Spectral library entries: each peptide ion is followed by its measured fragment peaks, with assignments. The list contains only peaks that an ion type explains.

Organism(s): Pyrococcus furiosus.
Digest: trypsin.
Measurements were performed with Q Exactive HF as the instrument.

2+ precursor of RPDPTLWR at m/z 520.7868
(112.088, 5) [imm. R-NH3]  (157.109, 5) [y1-H2O]
(158.093, 4) [y1-NH3]  (159.092, 15) [imm. W]
(175.119, 46) [y1]  (254.162, 5) [b2]
(344.170, 5) [y2-NH3]  (352.164, 6) [b3-NH3]
(369.189, 61) [b3]  (512.273, 18) [precursor-NH3^2]
(672.384, 100) [y5]  (884.471, 7) [y7]
Probability correct: 0.95

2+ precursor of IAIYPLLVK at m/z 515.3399
(136.076, 50) [imm. Y]  (147.113, 8) [y1]
(157.134, 100) [a2]  (185.128, 75) [b2]
(211.144, 45) [int PL]  (246.181, 10) [y2]
(249.160, 17) [int IY-CO]  (277.155, 8) [int IY]
(324.229, 55) [int PLL]  (359.265, 13) [y3]
(374.207, 23) [int IYP]  (487.294, 17) [int IYPL]
(569.401, 81) [y5]  (732.464, 25) [y6]
(916.588, 11) [y8]
Probability correct: 0.99

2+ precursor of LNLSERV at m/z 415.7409
(112.087, 3) [imm. R-NH3]  (200.139, 30) [a2]
(211.107, 40) [b2-NH3]  (217.082, 8) [int SE]
(228.134, 73) [b2]  (257.161, 14) [y2-NH3]
(274.187, 23) [y2]  (373.184, 3) [int SER]
(385.219, 2) [y3-H2O]  (386.204, 3) [y3-NH3]
(403.230, 30) [y3]  (411.222, 2) [b4-NH3]
(472.251, 2) [y4-H2O]  (486.265, 7) [int LSER]
(490.262, 98) [y4]  (585.332, 3) [y5-H2O]
(586.317, 3) [y5-NH3]  (603.347, 100) [y5]
(700.362, 61) [y6-NH3]  (717.390, 82) [y6]
Probability correct: 0.99